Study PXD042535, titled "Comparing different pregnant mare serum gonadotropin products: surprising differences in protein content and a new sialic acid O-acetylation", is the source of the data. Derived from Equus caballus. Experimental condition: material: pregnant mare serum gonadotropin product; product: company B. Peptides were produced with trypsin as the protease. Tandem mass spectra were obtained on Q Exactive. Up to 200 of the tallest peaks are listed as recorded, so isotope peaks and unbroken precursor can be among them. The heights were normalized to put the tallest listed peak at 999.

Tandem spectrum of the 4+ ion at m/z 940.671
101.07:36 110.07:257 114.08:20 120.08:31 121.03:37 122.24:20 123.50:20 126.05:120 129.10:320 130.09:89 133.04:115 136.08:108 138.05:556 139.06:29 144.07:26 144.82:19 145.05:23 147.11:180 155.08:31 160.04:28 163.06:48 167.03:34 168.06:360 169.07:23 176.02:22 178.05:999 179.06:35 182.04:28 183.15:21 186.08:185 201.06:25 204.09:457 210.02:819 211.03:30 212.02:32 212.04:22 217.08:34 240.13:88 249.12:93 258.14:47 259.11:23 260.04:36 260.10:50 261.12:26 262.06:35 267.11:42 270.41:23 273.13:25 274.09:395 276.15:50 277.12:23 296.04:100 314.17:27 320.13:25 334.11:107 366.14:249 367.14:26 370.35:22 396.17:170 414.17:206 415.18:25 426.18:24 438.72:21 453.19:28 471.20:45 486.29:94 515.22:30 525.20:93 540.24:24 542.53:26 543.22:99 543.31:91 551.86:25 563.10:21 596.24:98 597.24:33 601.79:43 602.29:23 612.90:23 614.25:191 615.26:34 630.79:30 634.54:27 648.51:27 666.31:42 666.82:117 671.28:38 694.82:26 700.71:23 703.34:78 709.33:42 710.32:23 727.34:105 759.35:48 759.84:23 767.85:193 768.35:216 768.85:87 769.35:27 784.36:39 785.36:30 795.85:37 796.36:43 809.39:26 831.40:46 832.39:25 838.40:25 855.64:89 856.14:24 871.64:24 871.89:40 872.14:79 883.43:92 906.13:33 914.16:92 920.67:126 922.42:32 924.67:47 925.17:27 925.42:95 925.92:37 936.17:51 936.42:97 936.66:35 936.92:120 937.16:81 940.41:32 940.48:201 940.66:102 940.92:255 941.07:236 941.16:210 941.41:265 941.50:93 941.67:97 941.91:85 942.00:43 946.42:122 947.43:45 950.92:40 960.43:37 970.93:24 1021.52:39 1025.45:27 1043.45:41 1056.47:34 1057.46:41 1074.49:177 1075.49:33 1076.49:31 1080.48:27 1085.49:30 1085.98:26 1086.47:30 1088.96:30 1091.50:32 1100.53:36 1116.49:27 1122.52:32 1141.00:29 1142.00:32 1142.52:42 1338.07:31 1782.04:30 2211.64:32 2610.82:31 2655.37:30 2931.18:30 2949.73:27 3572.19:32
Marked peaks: none
Likeliest peptide: no peptide assigned
Measured neutral mass: 3758.655 Da